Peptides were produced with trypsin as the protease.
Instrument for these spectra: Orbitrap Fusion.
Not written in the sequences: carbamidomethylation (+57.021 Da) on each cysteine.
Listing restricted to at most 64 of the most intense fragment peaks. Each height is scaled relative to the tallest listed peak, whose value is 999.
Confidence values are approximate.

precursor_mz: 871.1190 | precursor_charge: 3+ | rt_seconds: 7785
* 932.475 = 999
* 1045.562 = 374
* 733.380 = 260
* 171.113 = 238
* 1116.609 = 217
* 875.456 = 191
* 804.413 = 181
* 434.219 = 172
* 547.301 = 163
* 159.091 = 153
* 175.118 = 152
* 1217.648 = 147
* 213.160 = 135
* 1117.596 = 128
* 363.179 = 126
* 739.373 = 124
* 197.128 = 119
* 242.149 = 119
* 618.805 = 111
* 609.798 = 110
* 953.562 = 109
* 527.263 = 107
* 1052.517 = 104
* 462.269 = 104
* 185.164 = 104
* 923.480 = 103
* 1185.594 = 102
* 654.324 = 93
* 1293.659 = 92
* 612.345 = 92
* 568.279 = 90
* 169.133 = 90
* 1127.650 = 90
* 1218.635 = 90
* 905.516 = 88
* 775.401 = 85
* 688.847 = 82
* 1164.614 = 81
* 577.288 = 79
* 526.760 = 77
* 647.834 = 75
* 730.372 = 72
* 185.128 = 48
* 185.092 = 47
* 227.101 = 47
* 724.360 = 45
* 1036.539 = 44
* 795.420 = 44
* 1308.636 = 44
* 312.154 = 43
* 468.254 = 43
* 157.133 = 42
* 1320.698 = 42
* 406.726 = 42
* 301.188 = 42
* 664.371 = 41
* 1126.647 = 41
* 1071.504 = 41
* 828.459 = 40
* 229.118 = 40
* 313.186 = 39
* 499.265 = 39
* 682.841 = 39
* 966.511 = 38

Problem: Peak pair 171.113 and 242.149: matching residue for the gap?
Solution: They sit 71.036 apart, and that matches alanine (A) (residue mass 71.037).

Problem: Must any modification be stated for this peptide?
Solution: No, none to report.

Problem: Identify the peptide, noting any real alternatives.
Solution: {"LGAPVDRPVMQETTALGAAWLAGMR": "99%"}

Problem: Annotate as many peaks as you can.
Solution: 932.475 (y9); 1045.562 (y10); 733.380 (y6); 171.113 (b2); 1116.609 (y11); 875.456 (y8); 804.413 (y7); 434.219 (y4); 547.301 (y5); 159.091 (immonium W); 175.118 (y1); 1217.648 (y12); 363.179 (y3); 739.373 (b14-H2O 2+); 197.128 (int(PV)); 242.149 (b3); 1185.594 (y22 2+); 1293.659 (b12); 169.133 (int(PV-CO)); 905.516 (b9); 688.847 (b13-H2O 2+); 1164.614 (b11); 185.128 (int(AL)); 724.360 (y14 2+); 312.154 (int(PVD)); 468.254 (int(PVDR)); 157.133 (int(AL-CO)); 313.186 (int(ALGA))

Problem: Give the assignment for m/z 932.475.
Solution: The peak at m/z 932.475 is assigned to y9, which represents the last 9 residues (GAAWLAGMR), charge 1+.

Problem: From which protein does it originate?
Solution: Glycerol kinase (glpK, Q5LWR1, Ruegeria pomeroyi), residues 422 to 446.

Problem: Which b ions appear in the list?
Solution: b2, b3, b9, b11 and b12.